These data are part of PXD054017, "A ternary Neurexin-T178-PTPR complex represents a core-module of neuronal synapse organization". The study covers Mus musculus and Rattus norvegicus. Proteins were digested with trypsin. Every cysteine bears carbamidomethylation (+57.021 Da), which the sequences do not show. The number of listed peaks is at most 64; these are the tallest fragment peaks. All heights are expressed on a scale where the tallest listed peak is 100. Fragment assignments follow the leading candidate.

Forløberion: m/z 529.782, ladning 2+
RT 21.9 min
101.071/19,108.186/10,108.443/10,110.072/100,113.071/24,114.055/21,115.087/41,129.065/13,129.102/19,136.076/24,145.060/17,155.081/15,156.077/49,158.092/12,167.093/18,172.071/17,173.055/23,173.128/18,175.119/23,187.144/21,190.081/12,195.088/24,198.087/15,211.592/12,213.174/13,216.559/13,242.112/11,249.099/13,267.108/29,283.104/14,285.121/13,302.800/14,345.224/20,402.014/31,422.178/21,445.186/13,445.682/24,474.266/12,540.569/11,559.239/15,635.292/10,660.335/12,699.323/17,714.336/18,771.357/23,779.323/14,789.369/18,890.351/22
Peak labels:
ion	m/z
y1+	175.119
y3+	345.224
y4+	474.266
y6+	660.335
y7+	789.369
b6+	714.336
b7+	771.357
y1-NH3+	158.092
Ranked matches:
1. LREGEEGLR 90%
Formula: C43H75N15O16
Intensity explained: 14%
Measured neutral mass: 1057.549 Da